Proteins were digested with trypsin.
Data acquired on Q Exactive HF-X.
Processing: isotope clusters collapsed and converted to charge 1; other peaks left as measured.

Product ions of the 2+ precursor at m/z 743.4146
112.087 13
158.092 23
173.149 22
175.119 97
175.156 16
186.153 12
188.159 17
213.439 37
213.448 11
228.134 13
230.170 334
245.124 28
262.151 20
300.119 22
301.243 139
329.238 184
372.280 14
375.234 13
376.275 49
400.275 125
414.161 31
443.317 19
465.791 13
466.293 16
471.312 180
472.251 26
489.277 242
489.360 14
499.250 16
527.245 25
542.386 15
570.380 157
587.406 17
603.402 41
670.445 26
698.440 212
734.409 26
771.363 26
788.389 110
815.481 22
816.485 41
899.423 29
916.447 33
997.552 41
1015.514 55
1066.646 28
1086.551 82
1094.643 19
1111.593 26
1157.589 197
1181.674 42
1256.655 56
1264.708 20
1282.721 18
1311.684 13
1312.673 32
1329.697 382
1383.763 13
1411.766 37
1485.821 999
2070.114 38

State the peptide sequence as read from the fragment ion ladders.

The precursor at m/z 743.4146, charge 2+, has a neutral mass of 1484.815 Da.

We read the y series from the C-terminus, starting from water plus a proton (19.018):
y1 175.119: +156.101 = R
y2 262.151: +87.032 = S
y3 375.234: +113.083 = L/I
y4 489.277: +114.043 = N
y? 788.389: +299.112 = unidentified residues
y? 916.447: +128.058 = Q
y? 1015.514: +99.067 = V
y? 1086.551: +71.037 = A
y? 1157.589: +71.038 = A
From the last y ion up to MH+: 328.23 = V with the terminal +229.16

With a proton (1.007) as the starting point, the b ladder from the N-terminus reads:
b1 329.238: +328.231 = V with the terminal +229.16
b2 400.275: +71.037 = A
b3 471.312: +71.037 = A
b4 570.380: +99.068 = V
b5 698.440: +128.060 = Q
b? 997.552: +299.112 = unidentified residues
b? 1111.593: +114.041 = N
Gap from the last b ion to MH+ - H2O: 356.22 = unidentified residues

So far the sequence reads [+229.1629]-VAAVQ<gap 299.112>NLSR, with masses in place of the unread parts. Read L as L or I.

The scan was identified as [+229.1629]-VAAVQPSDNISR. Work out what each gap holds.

- PSD: calculated 299.112, observed 299.112
The peptide's calculated mass is 1484.815 Da.

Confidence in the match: confident, 99%
Assigned peaks:
175.119 → y1 +R
262.151 → y2 +S
375.234 → y3 +I
489.277 → y4 +N
788.389 → y7 +PSD
916.447 → y8 +Q
1015.514 → y9 +V
1086.551 → y10 +A
1157.589 → y11 +A
329.238 → b1 +[+229.1629]-V
400.275 → b2 +A
471.312 → b3 +A
570.380 → b4 +V
698.440 → b5 +Q
997.552 → b8 +PSD
1111.593 → b9 +N
158.092 → y1-NH3
245.124 → y2-NH3
472.251 → y4-NH3
771.363 → y7-NH3
899.423 → y8-NH3
301.243 → a1
372.280 → a2
443.317 → a3
542.386 → a4
670.445 → a5
734.409 → prec-H2O++
1485.821 → prec
228.134 → int(VQ)
300.119 → int(PSD)
414.161 → int(PSDN)
527.245 → int(PSDNI)
112.087 → R-NH3 immonium
230.170 → whole tag